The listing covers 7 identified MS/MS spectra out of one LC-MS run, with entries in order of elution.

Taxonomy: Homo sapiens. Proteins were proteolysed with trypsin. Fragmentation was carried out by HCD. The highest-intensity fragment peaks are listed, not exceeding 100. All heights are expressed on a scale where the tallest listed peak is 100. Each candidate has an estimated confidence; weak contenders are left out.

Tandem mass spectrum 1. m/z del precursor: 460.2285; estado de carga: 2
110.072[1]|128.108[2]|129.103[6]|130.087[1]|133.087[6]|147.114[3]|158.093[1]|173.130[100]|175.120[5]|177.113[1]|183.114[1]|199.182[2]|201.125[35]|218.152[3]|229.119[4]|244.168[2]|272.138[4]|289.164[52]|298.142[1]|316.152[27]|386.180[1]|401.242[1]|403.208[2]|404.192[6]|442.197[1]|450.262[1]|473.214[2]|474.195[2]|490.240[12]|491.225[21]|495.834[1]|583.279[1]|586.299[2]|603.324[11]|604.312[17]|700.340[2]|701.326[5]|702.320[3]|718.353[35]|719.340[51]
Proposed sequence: SLDLSN(+0.98)NR, probability 0.99
Labelled peaks:
| m/z | ion |
|---|---|
| 173.130 | a2 |
| 289.164 | y2 |
| 719.340 | y6 |
| 201.125 | b2 |
| 316.152 | b3 |
| 491.225 | y4 |
| 604.312 | y5 |
| 404.192 | y3 |
| 175.120 | y1 |
| 701.326 | y6-H2O |
| 229.119 | LD internal |
| 272.138 | y2-NH3 |
| 474.195 | y4-NH3 |
| 473.214 | y4-H2O |
| 586.299 | y5-H2O |
| 386.180 | y3-H2O |
| 298.142 | b3-H2O |
| 158.093 | y1-NH3 |
| 183.114 | b2-H2O |

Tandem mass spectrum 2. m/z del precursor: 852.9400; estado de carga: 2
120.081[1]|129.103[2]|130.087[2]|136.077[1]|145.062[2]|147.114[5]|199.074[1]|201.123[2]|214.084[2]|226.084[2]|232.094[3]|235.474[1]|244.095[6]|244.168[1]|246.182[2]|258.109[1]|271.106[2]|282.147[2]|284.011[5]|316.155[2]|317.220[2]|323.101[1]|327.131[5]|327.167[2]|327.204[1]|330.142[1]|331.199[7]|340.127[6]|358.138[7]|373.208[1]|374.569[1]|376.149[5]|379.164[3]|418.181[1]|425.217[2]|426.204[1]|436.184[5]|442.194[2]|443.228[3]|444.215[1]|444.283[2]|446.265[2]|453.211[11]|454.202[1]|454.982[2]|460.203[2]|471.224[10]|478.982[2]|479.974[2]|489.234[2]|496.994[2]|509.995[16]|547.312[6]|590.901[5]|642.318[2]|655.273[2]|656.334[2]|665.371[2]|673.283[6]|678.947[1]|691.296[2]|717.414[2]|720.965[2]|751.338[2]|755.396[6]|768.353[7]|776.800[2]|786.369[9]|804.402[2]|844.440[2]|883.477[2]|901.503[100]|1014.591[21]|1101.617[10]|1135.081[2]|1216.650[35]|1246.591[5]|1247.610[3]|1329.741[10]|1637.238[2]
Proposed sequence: GSSGSLN(+0.98)SIPSGLTEAVK, probability 0.99
Labelled peaks:
| m/z | ion |
|---|---|
| 901.503 | y9 |
| 1216.650 | y12 |
| 1014.591 | y10 |
| 1329.741 | y13 |
| 1101.617 | y11 |
| 471.224 | b6-H2O |
| 786.369 | b9-H2O |
| 358.138 | b5-H2O |
| 547.312 | y5 |
| 673.283 | b8-H2O |
| 147.114 | y1 |
| 376.149 | b5 |
| 232.094 | b3 |
| 271.106 | b4-H2O |
| 717.414 | y7 |
| 489.234 | b6 |
| 446.265 | y4 |
| 665.371 | y13++ |
| 214.084 | b3-H2O |
| 691.296 | b8 |
| 317.220 | y3 |
| 145.062 | b2 |
| 130.087 | y1-NH3 |
| 201.123 | SL internal |
| 246.182 | y2 |
| 129.103 | y1-H2O |

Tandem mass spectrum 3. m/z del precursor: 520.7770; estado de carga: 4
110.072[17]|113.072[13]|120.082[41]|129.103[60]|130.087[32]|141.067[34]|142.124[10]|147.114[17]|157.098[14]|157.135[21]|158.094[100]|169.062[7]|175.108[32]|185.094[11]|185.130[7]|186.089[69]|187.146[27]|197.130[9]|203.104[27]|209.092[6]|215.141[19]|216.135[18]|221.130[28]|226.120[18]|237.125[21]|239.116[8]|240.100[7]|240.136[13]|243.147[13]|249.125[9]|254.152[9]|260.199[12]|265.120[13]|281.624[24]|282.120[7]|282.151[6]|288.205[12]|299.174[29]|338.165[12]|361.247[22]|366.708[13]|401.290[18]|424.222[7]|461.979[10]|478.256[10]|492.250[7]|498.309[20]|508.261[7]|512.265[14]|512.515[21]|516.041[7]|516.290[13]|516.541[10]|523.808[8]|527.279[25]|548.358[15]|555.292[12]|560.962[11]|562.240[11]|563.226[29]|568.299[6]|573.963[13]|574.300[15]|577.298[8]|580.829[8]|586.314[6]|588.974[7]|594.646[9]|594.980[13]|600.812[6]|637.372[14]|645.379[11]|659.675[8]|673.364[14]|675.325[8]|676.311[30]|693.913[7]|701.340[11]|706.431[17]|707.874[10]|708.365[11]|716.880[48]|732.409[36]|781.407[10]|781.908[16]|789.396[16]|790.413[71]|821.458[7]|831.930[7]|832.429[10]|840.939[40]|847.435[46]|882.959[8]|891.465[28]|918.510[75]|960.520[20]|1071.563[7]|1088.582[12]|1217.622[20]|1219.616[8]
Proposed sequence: NAITTFSKEQLDSFHTLK, probability 0.99
Labelled peaks:
| m/z | ion |
|---|---|
| 158.094 | a2 |
| 790.413 | y13++ |
| 186.089 | b2 |
| 129.103 | y1-H2O |
| 716.880 | y12++ |
| 847.435 | y7 |
| 120.082 | immonium F |
| 840.939 | y14++ |
| 732.409 | y6 |
| 175.108 | TT-CO internal |
| 130.087 | y1-NH3 |
| 299.174 | b3 |
| 221.130 | TF-CO internal |
| 891.465 | y15++ |
| 187.146 | IT-CO internal |
| 203.104 | TT internal |
| 527.279 | y13+++ |
| 361.247 | y3 |
| 157.135 | AI-CO internal |
| 498.309 | y4 |
| 1217.622 | y10 |
| 960.520 | y8 |
| 215.141 | IT internal |
| 216.135 | SK internal |
| 147.114 | y1 |
| 110.072 | immonium H |
| 781.908 | y13-NH3++ |
| 673.364 | y11++ |
| 366.708 | y6++ |
| 594.980 | y15+++ isotope |
| 1088.582 | y9 |
| 260.199 | y2 |
| 560.962 | y14+++ |
| 185.094 | TT-H2O internal |
| 708.365 | y12-NH3++ |
| 645.379 | y5 |
| 832.429 | y14-NH3++ |
| 781.407 | y13-H2O++ |
| 707.874 | y12-H2O++ |
| 478.256 | y12+++ |
| 197.130 | IT-H2O internal |
| 594.646 | y15+++ |
| 249.125 | TF internal |
| 239.116 | HT internal |
| 185.130 | AI internal |
| 169.062 | b2-NH3 |
| 831.930 | y14-H2O++ |
| 424.222 | y7++ |
| 1071.563 | y9-NH3 |
| 492.250 | FSKE internal |
Probably co-isolated: QQAHDLLINKPDGTFLLR, charge 4, m/z 520.54; its peaks: y2 288.205, y3 401.290, y4 548.358, y6 706.431, y7 821.458, y8 918.510

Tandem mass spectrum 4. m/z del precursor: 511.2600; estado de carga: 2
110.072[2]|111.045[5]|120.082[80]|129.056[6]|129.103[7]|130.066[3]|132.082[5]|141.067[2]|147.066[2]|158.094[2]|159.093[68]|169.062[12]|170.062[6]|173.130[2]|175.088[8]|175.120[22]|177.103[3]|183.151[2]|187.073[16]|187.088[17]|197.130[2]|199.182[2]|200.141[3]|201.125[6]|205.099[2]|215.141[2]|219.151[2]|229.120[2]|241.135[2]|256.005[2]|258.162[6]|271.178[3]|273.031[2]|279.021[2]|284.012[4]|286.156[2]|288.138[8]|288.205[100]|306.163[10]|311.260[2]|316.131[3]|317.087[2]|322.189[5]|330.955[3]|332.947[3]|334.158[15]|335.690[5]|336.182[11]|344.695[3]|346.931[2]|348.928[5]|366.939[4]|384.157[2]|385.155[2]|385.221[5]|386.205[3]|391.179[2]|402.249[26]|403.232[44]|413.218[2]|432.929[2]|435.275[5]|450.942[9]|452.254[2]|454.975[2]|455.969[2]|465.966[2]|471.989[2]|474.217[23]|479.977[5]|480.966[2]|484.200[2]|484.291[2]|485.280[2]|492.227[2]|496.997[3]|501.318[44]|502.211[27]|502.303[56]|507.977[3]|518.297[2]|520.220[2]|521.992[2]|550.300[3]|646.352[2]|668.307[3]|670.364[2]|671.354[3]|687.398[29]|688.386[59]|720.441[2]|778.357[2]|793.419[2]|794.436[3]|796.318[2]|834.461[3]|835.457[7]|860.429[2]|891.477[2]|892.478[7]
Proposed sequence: EGFWVN(+0.98)LR, probability 0.99
Labelled peaks:
| m/z | ion |
|---|---|
| 288.205 | y2 |
| 120.082 | immonium F |
| 159.093 | immonium W |
| 688.386 | y5 |
| 502.303 | y4 |
| 403.232 | y3 |
| 502.211 | b4-H2O |
| 175.120 | y1 |
| 187.073 | b2 |
| 334.158 | FW internal |
| 169.062 | b2-H2O |
| 336.182 | y5-NH3++ |
| 306.163 | FW-CO internal |
| 835.457 | y6 |
| 892.478 | y7 |
| 258.162 | WV-CO internal |
| 201.125 | N(+0.98)L-CO internal |
| 385.221 | y3-H2O |
| 271.178 | y2-NH3 |
| 344.695 | y5++ |
| 316.131 | b3-H2O |
| 177.103 | GF-CO internal |
| 671.354 | y5-NH3 |
| 386.205 | y3-NH3 |
| 520.220 | b4 |
| 158.094 | y1-NH3 |
| 229.120 | N(+0.98)L internal |
| 484.291 | y4-H2O |
| 286.156 | WV internal |
| 485.280 | y4-NH3 |
| 205.099 | GF internal |
| 492.227 | a4 |
| 391.179 | GFW internal |

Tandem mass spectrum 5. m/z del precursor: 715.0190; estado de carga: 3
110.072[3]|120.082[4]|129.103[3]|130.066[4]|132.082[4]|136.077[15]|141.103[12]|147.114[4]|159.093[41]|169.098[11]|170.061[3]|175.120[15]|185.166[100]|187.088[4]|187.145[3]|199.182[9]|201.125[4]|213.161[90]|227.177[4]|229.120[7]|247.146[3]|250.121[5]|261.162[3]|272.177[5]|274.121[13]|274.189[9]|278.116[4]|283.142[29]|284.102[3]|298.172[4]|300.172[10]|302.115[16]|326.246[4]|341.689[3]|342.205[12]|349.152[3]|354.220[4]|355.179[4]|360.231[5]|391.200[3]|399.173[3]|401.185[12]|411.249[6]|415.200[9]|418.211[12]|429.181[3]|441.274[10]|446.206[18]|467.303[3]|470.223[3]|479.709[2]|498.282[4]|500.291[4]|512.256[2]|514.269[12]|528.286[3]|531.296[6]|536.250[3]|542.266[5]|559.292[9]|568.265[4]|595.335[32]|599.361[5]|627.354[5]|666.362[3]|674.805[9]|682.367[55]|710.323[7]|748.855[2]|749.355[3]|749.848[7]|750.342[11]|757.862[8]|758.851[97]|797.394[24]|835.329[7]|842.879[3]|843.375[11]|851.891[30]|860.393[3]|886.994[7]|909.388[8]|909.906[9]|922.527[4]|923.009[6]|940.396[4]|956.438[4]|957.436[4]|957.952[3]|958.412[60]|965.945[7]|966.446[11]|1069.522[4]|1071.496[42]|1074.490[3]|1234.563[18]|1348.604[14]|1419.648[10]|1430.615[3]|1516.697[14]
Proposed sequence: VLIDWPAN(+0.98)YLC(+57.02)DSPSHVR, probability 0.99
Labelled peaks:
| m/z | ion |
|---|---|
| 185.166 | a2 |
| 758.851 | y13++ |
| 213.161 | b2 |
| 682.367 | y6 |
| 159.093 | immonium W |
| 595.335 | y5 |
| 851.891 | y14++ |
| 797.394 | y7 |
| 302.115 | DW internal |
| 136.077 | immonium Y |
| 175.120 | y1 |
| 1516.697 | y13 |
| 1348.604 | y11 |
| 274.121 | DW-CO internal |
| 342.205 | LID internal |
| 141.103 | PA-CO internal |
| 169.098 | PA internal |
| 750.342 | y13-NH3++ |
| 843.375 | y14-NH3++ |
| 966.446 | y16++ isotope |
| 441.274 | b4 |
| 1419.648 | y12 |
| 674.805 | y11++ |
| 274.189 | y2 |
| 199.182 | LI-CO internal |
| 415.200 | IDW internal |
| 229.120 | ID internal |
| 749.848 | y13-H2O++ |
| 965.945 | y16++ |
| 710.323 | y12++ |
| 411.249 | y3 |
| 599.361 | a5 |
| 627.354 | b5 |
| 957.436 | y8 |
| 498.282 | y4 |
| 355.179 | WPA internal |
| 227.177 | LI internal |
| 298.172 | y5++ |
| 201.125 | ID-CO internal |
| 940.396 | y8-NH3 |
| 326.246 | b3 |
| 341.689 | y6++ |
| 842.879 | y14-H2O++ |
| 110.072 | immonium H |
| 528.286 | LIDW internal |
| 512.256 | IDWP internal |

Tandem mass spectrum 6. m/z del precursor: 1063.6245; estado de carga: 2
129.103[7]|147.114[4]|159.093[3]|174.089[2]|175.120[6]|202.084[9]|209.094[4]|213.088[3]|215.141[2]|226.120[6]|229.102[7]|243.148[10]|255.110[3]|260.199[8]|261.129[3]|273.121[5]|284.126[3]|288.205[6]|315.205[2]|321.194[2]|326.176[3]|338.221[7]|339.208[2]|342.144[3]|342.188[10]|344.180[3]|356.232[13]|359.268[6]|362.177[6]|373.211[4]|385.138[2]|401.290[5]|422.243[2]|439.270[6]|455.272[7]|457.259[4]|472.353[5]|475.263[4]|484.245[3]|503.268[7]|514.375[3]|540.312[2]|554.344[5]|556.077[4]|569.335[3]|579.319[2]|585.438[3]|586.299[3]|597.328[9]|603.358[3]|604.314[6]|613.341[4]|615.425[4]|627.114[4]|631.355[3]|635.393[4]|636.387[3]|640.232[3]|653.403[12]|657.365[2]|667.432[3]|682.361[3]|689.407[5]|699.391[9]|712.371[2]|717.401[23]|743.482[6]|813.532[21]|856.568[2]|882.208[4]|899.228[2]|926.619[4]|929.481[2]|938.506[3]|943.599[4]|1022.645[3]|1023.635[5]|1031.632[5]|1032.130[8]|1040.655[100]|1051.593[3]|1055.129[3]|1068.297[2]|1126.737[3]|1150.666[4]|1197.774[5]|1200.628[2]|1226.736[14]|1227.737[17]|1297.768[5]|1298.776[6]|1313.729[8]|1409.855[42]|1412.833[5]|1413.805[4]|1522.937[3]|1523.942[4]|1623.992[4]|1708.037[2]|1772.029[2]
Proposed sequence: NKLM(+15.99)TLPDASLLPMLLVLK, probability 0.99
Labelled peaks:
| m/z | ion |
|---|---|
| 1409.855 | y13 |
| 717.401 | b6 |
| 813.532 | y7 |
| 356.232 | b3 |
| 653.403 | b6-CH4SO |
| 243.148 | b2 |
| 342.188 | LPM internal |
| 699.391 | b6-H2O |
| 597.328 | PDASLL internal |
| 1313.729 | b12 |
| 260.199 | y2 |
| 1032.130 | parent-CH4SO++ isotope |
| 129.103 | y1-H2O |
| 455.272 | LLPM internal |
| 338.221 | b3-H2O |
| 503.268 | b4 |
| 226.120 | b2-NH3 |
| 359.268 | y3 |
| 439.270 | b4-CH4SO |
| 362.177 | LM(+15.99)T internal |
| 604.314 | b5 |
| 554.344 | PMLLV internal |
| 1031.632 | parent-CH4SO++ |
| 1197.774 | y11 |
| 472.353 | y4 |
| 689.407 | a6 |
| 926.619 | y8 |
| 147.114 | y1 |
| 1623.992 | y15 |
| 1523.942 | y14 isotope |
| 475.263 | LM(+15.99)TL internal |
| 1522.937 | y14 |
| 1126.737 | y10 |
| 484.245 | PDASL internal |
| 284.126 | PDA internal |
| 326.176 | LPD internal |
| 585.438 | y5 |
| 1200.628 | b11 |
| 929.481 | b8 |
| 339.208 | b3-NH3 |
| 657.365 | b12++ |

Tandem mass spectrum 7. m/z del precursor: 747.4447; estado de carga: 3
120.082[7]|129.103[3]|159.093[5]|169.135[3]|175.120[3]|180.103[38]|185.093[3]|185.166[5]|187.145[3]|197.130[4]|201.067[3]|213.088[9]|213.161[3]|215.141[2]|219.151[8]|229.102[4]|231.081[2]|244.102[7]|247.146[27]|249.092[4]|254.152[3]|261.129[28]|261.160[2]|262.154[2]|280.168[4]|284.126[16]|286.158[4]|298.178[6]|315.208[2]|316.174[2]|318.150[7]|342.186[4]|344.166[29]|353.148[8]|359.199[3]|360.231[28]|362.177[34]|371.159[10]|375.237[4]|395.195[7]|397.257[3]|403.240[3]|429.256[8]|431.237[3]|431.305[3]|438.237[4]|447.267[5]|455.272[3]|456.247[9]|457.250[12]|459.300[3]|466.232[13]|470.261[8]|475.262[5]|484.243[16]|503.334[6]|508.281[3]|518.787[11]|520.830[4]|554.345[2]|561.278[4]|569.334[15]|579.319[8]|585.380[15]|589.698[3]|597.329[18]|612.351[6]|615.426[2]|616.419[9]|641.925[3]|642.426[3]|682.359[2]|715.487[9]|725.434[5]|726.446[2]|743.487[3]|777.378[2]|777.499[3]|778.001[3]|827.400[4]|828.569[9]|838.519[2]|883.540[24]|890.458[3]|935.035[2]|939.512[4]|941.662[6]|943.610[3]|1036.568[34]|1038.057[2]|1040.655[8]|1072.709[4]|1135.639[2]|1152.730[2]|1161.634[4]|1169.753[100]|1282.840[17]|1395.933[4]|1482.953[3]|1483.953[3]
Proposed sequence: LM(+15.99)TLPDASLLPMLLVLKISR, probability 0.99
Labelled peaks:
| m/z | ion |
|---|---|
| 1169.753 | y10 |
| 362.177 | b3 |
| 344.166 | b3-H2O |
| 261.129 | b2 |
| 883.540 | y16++ |
| 597.329 | PDASLL internal |
| 1282.840 | y11 |
| 284.126 | PDA internal |
| 484.243 | PDASL internal |
| 585.380 | y10++ |
| 457.250 | b4-H2O |
| 371.159 | PDAS internal |
| 715.487 | y6 |
| 828.569 | y7 |
| 213.088 | PD internal |
| 616.419 | y5 |
| 298.178 | b3-CH4SO |
| 503.334 | y4 |
| 941.662 | y8 |
| 185.166 | LV-CO internal |
| 447.267 | a4 |
| 475.262 | b4 |
| 197.130 | b2-CH4SO |
| 249.092 | M(+15.99)T internal |
| 1072.709 | y9 |
| 342.186 | LPM internal |
| 229.102 | PM internal |
| 827.400 | b8-H2O |
| 375.237 | y3 |
| 1395.933 | y12 |
| 175.120 | y1 |
| 187.145 | TL-CO internal |
| 455.272 | LLPM internal |
| 778.001 | y14++ isotope |
| 1483.953 | y13 isotope |
| 213.161 | LV internal |
| 185.093 | PD-CO internal |
| 642.426 | y11++ isotope |
| 1482.953 | y13 |
| 641.925 | y11++ |
| 777.499 | y14++ |
| 262.154 | y2 |
| 1152.730 | y10-NH3 |
| 215.141 | TL internal |
| 231.081 | M(+15.99)T-H2O internal |
| 554.345 | PMLLV internal |